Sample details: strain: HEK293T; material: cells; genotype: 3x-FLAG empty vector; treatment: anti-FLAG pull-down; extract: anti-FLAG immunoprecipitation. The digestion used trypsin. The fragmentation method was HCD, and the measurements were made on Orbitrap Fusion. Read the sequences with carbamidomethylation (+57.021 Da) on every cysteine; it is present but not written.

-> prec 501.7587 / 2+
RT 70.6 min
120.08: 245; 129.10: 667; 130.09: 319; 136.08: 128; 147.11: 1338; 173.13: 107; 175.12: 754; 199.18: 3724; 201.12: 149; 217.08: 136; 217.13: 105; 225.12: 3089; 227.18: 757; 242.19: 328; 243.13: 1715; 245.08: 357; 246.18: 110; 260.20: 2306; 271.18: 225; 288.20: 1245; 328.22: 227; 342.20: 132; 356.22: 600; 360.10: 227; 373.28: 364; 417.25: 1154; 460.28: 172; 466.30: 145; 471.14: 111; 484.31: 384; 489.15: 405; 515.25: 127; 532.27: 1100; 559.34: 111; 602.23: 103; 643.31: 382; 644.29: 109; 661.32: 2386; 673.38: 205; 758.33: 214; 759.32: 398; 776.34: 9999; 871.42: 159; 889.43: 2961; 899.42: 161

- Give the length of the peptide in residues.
  Number of residues: 8.

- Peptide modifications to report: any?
  None to report.

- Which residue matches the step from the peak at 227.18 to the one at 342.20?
  That is a gap of 115.02, so it matches aspartate (D) (residue mass 115.03).

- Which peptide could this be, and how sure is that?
  LLDEDEIR, secure

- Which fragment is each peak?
  * 776.34 = y6
* 199.18 = a2
* 225.12 = int EI-H2O
* 889.43 = y7
* 661.32 = y5
* 243.13 = int EI
* 288.20 = y2
* 417.25 = y3
* 532.27 = y4
* 227.18 = b2
* 175.12 = y1
* 489.15 = int DEDE
* 759.32 = y6-NH3
* 643.31 = y5-H2O
* 245.08 = int DE
* 360.10 = int DED
* 271.18 = y2-NH3
* 758.33 = y6-H2O
* 871.42 = y7-H2O
* 217.08 = int DE-CO
* 342.20 = b3
* 515.25 = y4-NH3
* 644.29 = y5-NH3

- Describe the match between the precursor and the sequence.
  From the calculated m/z, 501.7587, an error of -0.1 ppm follows.

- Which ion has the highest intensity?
  m/z 776.34 corresponds to y6, i.e. the last 6 residues (DEDEIR), charge 1+.